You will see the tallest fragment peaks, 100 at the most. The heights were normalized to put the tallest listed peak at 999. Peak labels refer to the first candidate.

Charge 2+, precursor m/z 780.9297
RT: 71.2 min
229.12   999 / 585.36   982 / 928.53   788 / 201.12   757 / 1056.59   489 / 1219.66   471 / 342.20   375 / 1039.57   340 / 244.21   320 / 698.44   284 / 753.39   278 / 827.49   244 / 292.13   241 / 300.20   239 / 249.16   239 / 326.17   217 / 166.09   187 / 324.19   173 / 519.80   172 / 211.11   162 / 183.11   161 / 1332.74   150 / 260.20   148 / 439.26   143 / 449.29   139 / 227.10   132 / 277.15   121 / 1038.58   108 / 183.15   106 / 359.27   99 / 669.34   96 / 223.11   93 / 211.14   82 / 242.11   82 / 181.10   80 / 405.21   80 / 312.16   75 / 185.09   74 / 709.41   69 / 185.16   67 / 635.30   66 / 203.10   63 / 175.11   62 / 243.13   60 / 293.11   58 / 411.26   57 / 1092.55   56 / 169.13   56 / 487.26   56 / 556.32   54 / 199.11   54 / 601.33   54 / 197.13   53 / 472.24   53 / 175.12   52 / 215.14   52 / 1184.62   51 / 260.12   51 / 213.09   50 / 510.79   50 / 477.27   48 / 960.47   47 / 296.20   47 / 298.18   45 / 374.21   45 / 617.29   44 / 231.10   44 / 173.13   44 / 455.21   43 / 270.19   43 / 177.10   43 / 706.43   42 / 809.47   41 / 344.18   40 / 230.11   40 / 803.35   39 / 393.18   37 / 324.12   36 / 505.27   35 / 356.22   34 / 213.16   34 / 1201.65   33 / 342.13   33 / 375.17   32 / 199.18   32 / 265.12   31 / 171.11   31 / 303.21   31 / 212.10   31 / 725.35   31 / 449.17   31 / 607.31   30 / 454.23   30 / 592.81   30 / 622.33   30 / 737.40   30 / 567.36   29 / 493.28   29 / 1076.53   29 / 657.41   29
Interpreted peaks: 260.20 is y2, 359.27 is y3, 585.36 is y5, 698.44 is y6, 827.49 is y7, 928.53 is y8, 1056.59 is y9, 1219.66 is y10, 1332.74 is y11, 229.12 is b2, 342.20 is b3, 505.27 is b4, 567.36 is y5-18, 809.47 is y7-18, 1038.58 is y9-18, 1039.57 is y9-17, 519.80 is y9-18^2+, 1201.65 is y10-18, 601.33 is y10-18^2+, 211.11 is b2-18, 324.19 is b3-18, 487.26 is b4-18, 201.12 is a2, 477.27 is a4, 183.15 is internal LP-28, 185.16 is internal VL-28, 199.11 is internal PE-28, 203.10 is internal TE-28, 211.14 is internal LP, 212.10 is internal QT-18, 213.09 is internal TE-18, 213.16 is internal VL, 215.14 is internal EL-28, 227.10 is internal PE, 230.11 is internal QT, 231.10 is internal TE, 243.13 is internal EL, 249.16 is internal LY-28, 277.15 is internal LY, 292.13 is internal YQ, 326.17 is internal PEV, 344.18 is internal TEL, 375.17 is internal YQT-18, 393.18 is internal YQT, 405.21 is internal LYQ, 439.26 is internal LPEV, 472.24 is internal QTEL
Rank 1: EVLYQTELPEVLK [high]
Modifications: none
Molecular formula: C72H117N15O23
Mass error: +0.1 ppm
Matched intensity: 72%
Backbone bonds with an ion: 9 of 12
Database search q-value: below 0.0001
Neutral mass: 1559.845 Da

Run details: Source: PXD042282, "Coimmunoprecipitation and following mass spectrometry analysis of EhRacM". The sample originates from Entamoeba histolytica HM-1:IMSS. Experimental condition: strain: HM-1:IMSS; material: trophozoites; genotype: HA-EhRacM overexpression; treatment: DSP crosslinking; medium: BIS medium; extract: anti-HA co-immunoprecipitation eluate. The enzyme used for digestion was trypsin. Note that the instrument was Orbitrap Fusion Lumos.